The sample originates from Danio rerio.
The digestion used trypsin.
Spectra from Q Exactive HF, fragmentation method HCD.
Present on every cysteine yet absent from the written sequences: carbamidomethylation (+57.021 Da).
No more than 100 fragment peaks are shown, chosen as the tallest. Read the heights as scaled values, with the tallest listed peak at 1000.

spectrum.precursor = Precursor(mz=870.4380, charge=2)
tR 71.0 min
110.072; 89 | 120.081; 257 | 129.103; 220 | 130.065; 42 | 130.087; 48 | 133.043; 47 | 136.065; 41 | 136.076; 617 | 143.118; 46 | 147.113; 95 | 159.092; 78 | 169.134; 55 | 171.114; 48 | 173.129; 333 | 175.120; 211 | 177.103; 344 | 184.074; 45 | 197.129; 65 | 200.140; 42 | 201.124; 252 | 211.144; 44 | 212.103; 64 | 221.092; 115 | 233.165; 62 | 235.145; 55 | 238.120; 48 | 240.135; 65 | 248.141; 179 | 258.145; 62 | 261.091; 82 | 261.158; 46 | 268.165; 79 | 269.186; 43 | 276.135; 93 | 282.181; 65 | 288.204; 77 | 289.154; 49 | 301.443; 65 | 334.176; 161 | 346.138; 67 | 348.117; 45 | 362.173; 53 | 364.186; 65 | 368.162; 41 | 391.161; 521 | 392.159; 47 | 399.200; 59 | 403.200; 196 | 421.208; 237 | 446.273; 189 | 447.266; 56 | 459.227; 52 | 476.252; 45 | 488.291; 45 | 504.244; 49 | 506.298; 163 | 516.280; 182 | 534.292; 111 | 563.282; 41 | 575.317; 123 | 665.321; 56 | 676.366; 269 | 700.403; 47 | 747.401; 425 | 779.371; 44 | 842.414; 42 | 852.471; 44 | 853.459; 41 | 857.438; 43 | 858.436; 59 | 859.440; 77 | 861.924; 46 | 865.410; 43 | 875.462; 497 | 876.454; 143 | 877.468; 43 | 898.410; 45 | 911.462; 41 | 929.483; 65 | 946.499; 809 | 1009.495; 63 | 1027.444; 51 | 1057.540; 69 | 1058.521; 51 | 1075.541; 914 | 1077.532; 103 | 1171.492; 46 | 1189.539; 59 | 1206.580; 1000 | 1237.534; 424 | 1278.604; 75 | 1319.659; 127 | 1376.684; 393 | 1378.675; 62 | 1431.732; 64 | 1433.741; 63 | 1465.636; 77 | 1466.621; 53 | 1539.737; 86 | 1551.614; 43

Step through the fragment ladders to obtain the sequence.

Precursor neutral mass is 1738.861 Da (m/z 870.4380, charge state 2+).

Beginning at water plus a proton (19.018), read the y ions from the C-terminus:
y1 175.120: +156.102 = R
y2 288.204: +113.084 = L/I
y4 446.273: +158.069 = a gap that fits A + S, or G + T (order open)
y5 575.317: +129.044 = E
y6 676.366: +101.049 = T
y7 747.401: +71.035 = A
y8 875.462: +128.061 = Q
y9 946.499: +71.037 = A
y10 1075.541: +129.042 = E
y11 1206.580: +131.039 = M
y12 1319.659: +113.079 = L/I
y13 1376.684: +57.025 = G
y14 1539.737: +163.053 = Y
From the last y ion to the whole peptide (MH+): 200.13 = a gap that fits L/I + S, or T + V (order open)

b ions: N-terminus first, starting mass one proton (1.007):
b2 201.124: +200.117 = a gap that fits L/I + S, or T + V (order open)
b3 364.186: +163.062 = Y
b4 421.208: +57.022 = G
b5 534.292: +113.084 = L/I
b? 865.410: +331.118 = a stretch that the mass alone does not identify

Putting the steps together: <200.117>YGLMEAQATE<158.069>LR. This is not a full sequence. I and L are not distinguished.

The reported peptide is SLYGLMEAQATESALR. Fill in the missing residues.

SL weighs 200.116, for the gap of 200.117.
SA weighs 158.069, for the gap of 158.069.
Total: 1738.856 Da calculated, 1738.861 Da from the precursor.

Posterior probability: 99%
Explained peaks:
136.076  imm. Y
143.118  internal GL-CO
171.114  internal GL
173.129  a2
175.120  y1
201.124  b2
221.092  internal YG
261.091  internal ME
288.204  y2
334.176  internal LYG
364.186  b3
403.200  b4-H2O
421.208  b4
446.273  y4
506.298  a5
516.280  b5-H2O
534.292  b5
575.317  y5
676.366  y6
747.401  y7
858.436  y8-NH3
861.924  p-NH3++
865.410  b8
875.462  y8
946.499  y9
1057.540  y10-H2O
1058.521  y10-NH3
1075.541  y10
1206.580  y11
1319.659  y12
1376.684  y13
1539.737  y14